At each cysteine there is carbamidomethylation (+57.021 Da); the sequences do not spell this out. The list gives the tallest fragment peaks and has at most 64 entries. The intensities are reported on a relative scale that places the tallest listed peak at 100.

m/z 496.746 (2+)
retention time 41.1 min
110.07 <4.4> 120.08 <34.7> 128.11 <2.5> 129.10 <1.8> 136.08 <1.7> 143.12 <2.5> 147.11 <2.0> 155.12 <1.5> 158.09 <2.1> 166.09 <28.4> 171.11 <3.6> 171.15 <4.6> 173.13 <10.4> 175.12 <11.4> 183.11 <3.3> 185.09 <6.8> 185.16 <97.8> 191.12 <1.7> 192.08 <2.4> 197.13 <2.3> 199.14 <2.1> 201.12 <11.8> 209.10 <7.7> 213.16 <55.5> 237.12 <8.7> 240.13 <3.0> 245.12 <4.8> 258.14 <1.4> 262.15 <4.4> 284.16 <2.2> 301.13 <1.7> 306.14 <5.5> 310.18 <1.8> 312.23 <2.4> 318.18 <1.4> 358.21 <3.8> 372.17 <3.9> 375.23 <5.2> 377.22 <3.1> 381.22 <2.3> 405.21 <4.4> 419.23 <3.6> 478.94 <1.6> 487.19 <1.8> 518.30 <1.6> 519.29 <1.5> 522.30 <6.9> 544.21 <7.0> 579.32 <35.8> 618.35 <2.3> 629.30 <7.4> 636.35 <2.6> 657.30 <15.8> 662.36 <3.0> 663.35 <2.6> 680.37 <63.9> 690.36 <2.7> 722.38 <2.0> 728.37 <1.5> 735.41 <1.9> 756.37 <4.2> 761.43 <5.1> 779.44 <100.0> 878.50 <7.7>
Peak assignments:
120.08 immonium F
166.09 y1
657.30 b6
237.12 y2
209.10 b2
629.30 a6
544.21 b5
110.07 immonium H
756.37 b7
372.17 b3
487.19 b4
136.08 immonium Y
318.18 y3-H2O
Candidates:
1. AHYDGIVAF - 0.99
Modifications: none
Elemental formula: C47H65N11O13
Calculated mass: 991.4763 Da
Bond coverage: 7 of 8
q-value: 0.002
Termini: one end was not made by the enzyme
Residues whose order the peaks leave open: A1-H2

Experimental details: Protease: trypsin. Fragmentation: HCD; instrument: Q Exactive.